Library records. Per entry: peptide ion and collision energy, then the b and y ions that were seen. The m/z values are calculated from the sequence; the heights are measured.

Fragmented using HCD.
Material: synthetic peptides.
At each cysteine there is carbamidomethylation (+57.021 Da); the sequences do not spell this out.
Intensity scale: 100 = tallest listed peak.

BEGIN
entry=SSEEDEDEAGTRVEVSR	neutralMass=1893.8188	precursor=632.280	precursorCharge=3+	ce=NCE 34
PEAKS
(175.071,17) "b2"
(175.119,28) "y1"
(304.114,4) "b3"
(361.219,12) "y3"
(452.254,19) "y8 2+"
(487.773,36) "y9 2+"
(490.262,7) "y4"
(552.294,69) "y10 2+"
(589.330,6) "y5"
(609.807,61) "y11 2+"
(674.329,65) "y12 2+"
(731.842,94) "y13 2+"
(796.363,100) "y14 2+"
(860.885,60) "y15 2+"
(904.401,9) "y16 2+"
END

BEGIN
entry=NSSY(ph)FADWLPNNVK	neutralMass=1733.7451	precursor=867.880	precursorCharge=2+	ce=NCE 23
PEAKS
(147.113,3) "y1"
(202.082,5) "b2"
(532.144,10) "b4"
(571.320,100) "y5"
(684.404,29) "y6"
(750.249,4) "b6"
(767.342,3) "y12 2+"
(810.858,4) "y13 2+"
(865.276,10) "b7"
(870.483,16) "y7"
(985.510,17) "y8"
(1051.356,9) "b8"
(1056.547,17) "y9"
(1164.440,20) "b9"
(1203.616,23) "y10"
(1446.645,3) "y11"
END

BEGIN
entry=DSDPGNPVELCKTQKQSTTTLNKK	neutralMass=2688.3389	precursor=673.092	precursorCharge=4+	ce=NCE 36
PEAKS
(147.113,100) "y1"
(203.066,89) "b2"
(275.208,41) "y2"
(318.093,43) "b3"
(389.251,43) "y3"
(502.335,14) "y4"
(574.835,18) "y10 2+"
(586.210,14) "b6"
(593.665,7) "y15 3+"
(603.382,27) "y5"
(669.702,7) "y17 3+"
(689.388,18) "y12 2+"
(702.053,84) "y18 3+"
(704.430,30) "y6"
(740.067,16) "y19 3+"
(753.436,25) "y13 2+"
(759.074,9) "y20 3+"
(791.425,68) "y21 3+"
(805.478,18) "y7"
(833.451,34) "y14 2+"
(889.993,39) "y15 2+"
(892.510,57) "y8"
(954.515,66) "y16 2+"
(1004.049,18) "y17 2+"
(1020.568,20) "y9"
(1052.575,82) "y18 2+"
(1138.107,14) "y20 2+"
(1377.770,11) "y12"
END

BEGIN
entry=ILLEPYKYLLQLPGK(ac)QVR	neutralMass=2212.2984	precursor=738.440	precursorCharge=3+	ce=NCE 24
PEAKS
(175.119,2) "y1"
(227.175,15) "b2"
(340.259,7) "b3"
(363.716,35) "y6 2+"
(420.259,5) "y7 2+"
(469.302,10) "b4"
(567.334,4) "b9 2+"
(572.352,4) "y4"
(623.876,6) "b10 2+"
(629.373,4) "y5"
(687.905,18) "b11 2+"
(726.426,100) "y6"
(729.418,7) "b6"
(744.447,6) "b12 2+"
(839.510,13) "y7"
(873.009,28) "y14 2+"
(937.530,9) "y15 2+"
(967.568,11) "y8"
(994.072,27) "y16 2+"
(1020.576,7) "b8"
(1050.614,2) "y17 2+"
(1133.661,10) "b9"
(1246.745,9) "b10"
(1374.803,9) "b11"
(1487.887,7) "b12"
END

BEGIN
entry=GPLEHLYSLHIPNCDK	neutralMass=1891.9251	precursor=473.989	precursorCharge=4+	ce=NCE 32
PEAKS
(147.113,5) "y1"
(155.081,12) "b2"
(262.140,2) "y2"
(268.166,2) "b3"
(317.137,19) "y5 2+"
(373.679,1) "y6 2+"
(383.201,2) "b10 3+"
(397.208,1) "b4"
(416.201,2) "y10 3+"
(422.170,11) "y3"
(442.208,5) "y7 2+"
(498.750,2) "y8 2+"
(499.582,7) "y12 3+"
(534.267,4) "b5"
(536.213,11) "y4"
(542.266,6) "y9 2+"
(542.596,2) "y13 3+"
(574.298,5) "b10 2+"
(580.291,9) "y14 3+"
(612.642,1) "y15 3+"
(623.798,8) "y10 2+"
(633.266,100) "y5"
(647.351,2) "b6"
(680.340,6) "y11 2+"
(746.350,10) "y6"
(748.869,4) "y12 2+"
(810.414,2) "b7"
(813.391,2) "y13 2+"
(883.409,3) "y7"
(897.446,4) "b8"
(1010.531,8) "b9"
(1246.589,1) "y10"
END

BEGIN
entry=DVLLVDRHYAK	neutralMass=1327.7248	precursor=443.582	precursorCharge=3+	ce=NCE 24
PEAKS
(147.113,2) "y1"
(215.103,14) "b2"
(218.150,2) "y2"
(328.187,3) "b3"
(381.213,1) "y3"
(395.204,1) "y6 2+"
(441.271,1) "b4"
(444.738,9) "y7 2+"
(501.280,26) "y8 2+"
(557.822,100) "y9 2+"
(674.373,1) "y5"
(888.469,2) "y7"
END

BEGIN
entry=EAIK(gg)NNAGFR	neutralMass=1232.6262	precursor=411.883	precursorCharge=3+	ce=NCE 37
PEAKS
(175.119,54) "y1"
(201.087,8) "b2"
(322.187,23) "y2"
(379.209,100) "y3"
(450.246,40) "y4"
(564.289,15) "y5"
(678.332,19) "y6"
(920.470,6) "y7"
END

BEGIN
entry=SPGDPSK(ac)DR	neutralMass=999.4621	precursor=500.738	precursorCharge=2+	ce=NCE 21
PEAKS
(175.119,7) "y1"
(185.092,16) "b2"
(242.114,7) "b3"
(290.146,2) "y2"
(322.672,17) "y5 2+"
(357.140,86) "b4"
(380.185,2) "y6 2+"
(408.696,5) "y7 2+"
(454.193,1) "b5"
(457.222,47) "y8 2+"
(547.283,3) "y4"
(644.336,100) "y5"
(759.363,7) "y6"
(816.385,29) "y7"
(826.358,5) "b8"
(913.437,1) "y8"
END

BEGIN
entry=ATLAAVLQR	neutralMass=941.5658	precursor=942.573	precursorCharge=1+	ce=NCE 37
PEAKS
(173.092,16) "b2"
(175.119,98) "y1"
(303.178,16) "y2"
(357.213,100) "b4"
(416.262,15) "y3"
(428.250,90) "b5"
(515.330,9) "y4"
(527.319,27) "b6"
(586.367,8) "y5"
(657.404,8) "y6"
(770.488,6) "y7"
END

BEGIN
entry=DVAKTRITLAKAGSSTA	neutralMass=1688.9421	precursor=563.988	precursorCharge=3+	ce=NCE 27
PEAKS
(191.103,8) "y2"
(215.103,25) "b2"
(638.865,25) "y13 2+"
(702.912,25) "y14 2+"
(738.431,100) "y15 2+"
END